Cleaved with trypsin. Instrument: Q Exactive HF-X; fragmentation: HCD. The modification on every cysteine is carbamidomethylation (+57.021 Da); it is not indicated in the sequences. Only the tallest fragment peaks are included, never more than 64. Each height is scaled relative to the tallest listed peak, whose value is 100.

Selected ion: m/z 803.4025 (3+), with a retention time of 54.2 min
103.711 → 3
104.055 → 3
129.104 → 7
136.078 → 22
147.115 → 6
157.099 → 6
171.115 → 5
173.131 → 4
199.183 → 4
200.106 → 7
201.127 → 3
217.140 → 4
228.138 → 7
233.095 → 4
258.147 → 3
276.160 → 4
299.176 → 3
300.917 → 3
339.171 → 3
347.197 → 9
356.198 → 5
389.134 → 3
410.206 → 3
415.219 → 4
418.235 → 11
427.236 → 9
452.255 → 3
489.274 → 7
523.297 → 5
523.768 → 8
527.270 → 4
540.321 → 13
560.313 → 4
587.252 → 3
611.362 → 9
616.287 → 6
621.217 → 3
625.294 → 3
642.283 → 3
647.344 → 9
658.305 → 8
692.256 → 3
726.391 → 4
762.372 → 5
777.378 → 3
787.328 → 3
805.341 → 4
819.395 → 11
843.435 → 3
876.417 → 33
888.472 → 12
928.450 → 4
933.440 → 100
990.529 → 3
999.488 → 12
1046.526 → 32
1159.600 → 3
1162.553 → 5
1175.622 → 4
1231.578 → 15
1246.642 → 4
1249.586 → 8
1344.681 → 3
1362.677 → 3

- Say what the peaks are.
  [(147.115, "y1 +K"), (276.160, "y2 +E"), (347.197, "y3 +A"), (418.235, "y4 +A"), (489.274, "y5 +A"), (560.313, "y6 +A"), (647.344, "y7 +S"), (762.372, "y8 +D"), (819.395, "y9 +G"), (876.417, "y10 +G"), (933.440, "y11 +G"), (1046.526, "y12 +I"), (523.768, "y12^2+"), (1246.642, "y14 +SI"), (157.099, "b2 +GV"), (228.138, "b3 +A"), (356.198, "b4 +Q"), (427.236, "b5 +A"), (540.321, "b6 +L"), (611.362, "b7 +A"), (726.391, "b8 +D"), (928.450, "b10 +SD"), (999.488, "b11 +A"), (1162.553, "b12 +Y"), (1249.586, "b13 +S"), (1362.677, "b14 +I"), (258.147, "y2-H2O"), (339.171, "b4-NH3"), (410.206, "b5-NH3"), (523.297, "b6-NH3"), (1231.578, "b13-H2O"), (129.104, "a2"), (171.115, "internal-VA"), (173.131, "internal-SI-CO"), (200.106, "internal-AQ"), (201.127, "internal-SI"), (299.176, "internal-VAQ"), (389.134, "internal-ADSD"), (136.078, "imm(Y)")]

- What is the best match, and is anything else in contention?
  - GVAQALADSDAYSIIGGGDSAAAAEK | near certain

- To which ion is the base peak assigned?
  The peak at m/z 933.440 belongs to y11, i.e. the last 11 residues (GGGDSAAAAEK), charge 1+.

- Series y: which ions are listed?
  y1, y2, y3, y4, y5, y6, y7, y8, y9, y10, y11, y12 and y14.

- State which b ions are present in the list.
  b2, b3, b4, b5, b6, b7, b8, b10, b11, b12, b13 and b14.